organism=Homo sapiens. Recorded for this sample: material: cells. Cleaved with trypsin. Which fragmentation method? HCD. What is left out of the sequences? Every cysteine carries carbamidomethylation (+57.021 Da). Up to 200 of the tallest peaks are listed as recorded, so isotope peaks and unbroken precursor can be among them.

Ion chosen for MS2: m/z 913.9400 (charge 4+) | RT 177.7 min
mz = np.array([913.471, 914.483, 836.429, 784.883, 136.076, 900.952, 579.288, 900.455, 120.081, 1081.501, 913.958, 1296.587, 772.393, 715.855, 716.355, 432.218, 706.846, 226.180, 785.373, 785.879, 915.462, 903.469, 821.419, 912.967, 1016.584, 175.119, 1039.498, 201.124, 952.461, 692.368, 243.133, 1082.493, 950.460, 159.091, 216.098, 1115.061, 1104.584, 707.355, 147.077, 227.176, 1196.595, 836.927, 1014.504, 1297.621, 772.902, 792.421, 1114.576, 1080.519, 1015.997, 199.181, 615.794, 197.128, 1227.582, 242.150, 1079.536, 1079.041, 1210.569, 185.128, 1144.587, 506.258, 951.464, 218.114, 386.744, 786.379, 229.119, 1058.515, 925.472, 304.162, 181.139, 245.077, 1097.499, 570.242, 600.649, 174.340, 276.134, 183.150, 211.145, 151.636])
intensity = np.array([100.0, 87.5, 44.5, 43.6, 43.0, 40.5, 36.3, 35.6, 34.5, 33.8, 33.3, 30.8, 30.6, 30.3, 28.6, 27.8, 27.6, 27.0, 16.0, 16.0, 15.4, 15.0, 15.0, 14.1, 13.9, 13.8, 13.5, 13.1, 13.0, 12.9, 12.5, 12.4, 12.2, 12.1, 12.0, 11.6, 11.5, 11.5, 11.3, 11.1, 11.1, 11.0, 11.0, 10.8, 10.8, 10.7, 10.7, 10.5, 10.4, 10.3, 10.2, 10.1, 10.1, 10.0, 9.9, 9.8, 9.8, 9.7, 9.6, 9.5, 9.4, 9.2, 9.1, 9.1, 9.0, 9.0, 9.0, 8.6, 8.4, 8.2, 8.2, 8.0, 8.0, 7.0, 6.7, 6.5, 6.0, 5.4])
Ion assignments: 175.12 (y1 +R); 304.16 (y2 +E); 432.22 (y3 +Q); 579.29 (y4 +F); 692.37 (y5 +L); 821.42 (y6 +E); 950.46 (y7 +E); 1081.50 (y8 +M); 1296.59 (y10 +SQ); 615.79 (b11++); 715.86 (b13++ +TV); 772.39 (b14++ +L); 836.43 (b15++ +Q); 900.46 (b16++ +Q); 600.65 (b16+++); 1014.50 (b18++ +LD); 1079.04 (b19++ +E); 706.85 (b13-H2O++); 201.12 (int. SI); 216.10 (int. QS); 229.12 (int. LD); 242.15 (int. LQ); 243.13 (int. IE); 245.08 (int. DE); 276.13 (int. FQ); 120.08 (F immonium); 716.36 (b13++ 13C); 836.93 (b15++ 13C); 900.95 (b16++ 13C); 951.46 (y7 13C); 1079.54 (b19++ 13C)
Top candidate: TPHNSSINHIETVLQQLDEAQSQMEELFQER with an M+1 precursor
Reliability: high, 90%
Intensity explained: 44%
Cleavages seen: 16 of 30
Protein: Triple functional domain protein (TRIO, O75962)
Protein's organism: Homo sapiens